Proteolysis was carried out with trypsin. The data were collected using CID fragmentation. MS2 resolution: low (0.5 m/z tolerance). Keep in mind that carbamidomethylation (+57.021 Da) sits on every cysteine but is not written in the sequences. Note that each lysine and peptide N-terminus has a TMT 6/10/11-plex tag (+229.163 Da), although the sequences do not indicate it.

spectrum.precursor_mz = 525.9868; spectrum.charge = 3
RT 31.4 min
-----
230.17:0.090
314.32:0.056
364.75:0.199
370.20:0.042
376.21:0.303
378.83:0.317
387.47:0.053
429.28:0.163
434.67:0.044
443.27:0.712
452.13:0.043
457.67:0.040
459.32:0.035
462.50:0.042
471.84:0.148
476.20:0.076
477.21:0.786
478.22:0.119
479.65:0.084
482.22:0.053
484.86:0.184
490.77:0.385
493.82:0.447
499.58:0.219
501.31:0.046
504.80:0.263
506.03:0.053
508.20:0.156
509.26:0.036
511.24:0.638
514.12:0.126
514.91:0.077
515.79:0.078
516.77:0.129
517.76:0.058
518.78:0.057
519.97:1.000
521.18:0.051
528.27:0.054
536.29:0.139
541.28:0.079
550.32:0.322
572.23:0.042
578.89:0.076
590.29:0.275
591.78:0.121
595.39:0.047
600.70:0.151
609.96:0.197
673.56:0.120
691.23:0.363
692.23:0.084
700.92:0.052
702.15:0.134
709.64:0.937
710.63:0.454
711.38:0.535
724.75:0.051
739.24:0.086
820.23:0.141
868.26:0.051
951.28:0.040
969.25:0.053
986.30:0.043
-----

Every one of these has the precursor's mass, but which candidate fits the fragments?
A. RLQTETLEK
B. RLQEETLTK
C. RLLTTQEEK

Candidate B: RLQEETLTK. Ion matches (b and y): 9 for A, 14 for B and 6 for C.

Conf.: very strong
Ions assigned:
376.21,y1+
477.21,y2+
590.29,y3+
691.23,y4+
820.23,y5+
314.32,b3++
378.83,b4++
443.27,b5++
986.30,b6+
493.82,b6++
550.32,b7++
600.70,b8++
572.23,y3-H2O+
482.22,b2-NH3+
484.86,b6-H2O++
591.78,b8-H2O++
519.97,p-H2O+++
478.22,y2+ isotope
692.23,y4+ isotope